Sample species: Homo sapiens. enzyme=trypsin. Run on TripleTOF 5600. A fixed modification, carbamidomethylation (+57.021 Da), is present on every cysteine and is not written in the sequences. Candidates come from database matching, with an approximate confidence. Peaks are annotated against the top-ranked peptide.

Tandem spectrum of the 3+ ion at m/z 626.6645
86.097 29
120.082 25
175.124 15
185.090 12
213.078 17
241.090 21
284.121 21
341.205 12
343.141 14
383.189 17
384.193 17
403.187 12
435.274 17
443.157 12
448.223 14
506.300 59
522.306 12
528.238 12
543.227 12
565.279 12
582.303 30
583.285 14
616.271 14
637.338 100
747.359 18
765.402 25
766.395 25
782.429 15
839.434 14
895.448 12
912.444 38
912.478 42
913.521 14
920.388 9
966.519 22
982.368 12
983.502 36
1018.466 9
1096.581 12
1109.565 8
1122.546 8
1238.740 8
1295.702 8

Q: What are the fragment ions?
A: y5 637.338; y4 506.300; y7 912.478; y8 983.502; immonium L/I 86.097; immonium F 120.082; y6 765.402; b10 966.519; internal PDA 284.121; internal PDAV 383.189; y3 435.274; y7-NH3²⁺ 448.223; y15²⁺ 839.434; internal SP 185.090; y7-NH3 895.448; y9 1096.581; y11 1295.702

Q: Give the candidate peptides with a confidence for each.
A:
1) LSPDAVAQLAFQMAFLR	0.99

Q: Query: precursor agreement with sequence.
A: Computed m/z 626.6696, giving -8.1 ppm error.

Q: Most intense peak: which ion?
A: It is y5 at m/z 637.338: the last 5 residues (MAFLR), charge 1+.